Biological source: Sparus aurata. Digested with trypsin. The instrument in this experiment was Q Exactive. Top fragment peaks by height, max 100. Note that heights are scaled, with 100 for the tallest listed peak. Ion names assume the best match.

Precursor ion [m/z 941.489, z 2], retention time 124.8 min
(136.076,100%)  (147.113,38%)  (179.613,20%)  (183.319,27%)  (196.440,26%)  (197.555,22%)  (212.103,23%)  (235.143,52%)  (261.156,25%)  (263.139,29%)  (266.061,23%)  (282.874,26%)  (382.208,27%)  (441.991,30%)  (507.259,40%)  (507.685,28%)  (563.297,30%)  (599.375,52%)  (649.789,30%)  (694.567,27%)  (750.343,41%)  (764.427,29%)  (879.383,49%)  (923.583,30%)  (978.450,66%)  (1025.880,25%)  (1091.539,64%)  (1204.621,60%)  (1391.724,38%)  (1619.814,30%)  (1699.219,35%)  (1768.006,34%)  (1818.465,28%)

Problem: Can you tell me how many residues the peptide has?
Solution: Residues: 17.

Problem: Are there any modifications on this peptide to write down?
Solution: No, none.

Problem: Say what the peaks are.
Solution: immonium Y at 136.08, y1 at 147.11, a2 at 235.14, y2 at 261.16, b2 at 263.14, y6 at 750.34, y7 at 879.38, y8 at 978.45, y9 at 1091.54, y10 at 1204.62, y15 at 1619.81

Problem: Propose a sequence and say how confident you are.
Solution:
1. VYSAASVLLVESSEWNK 90%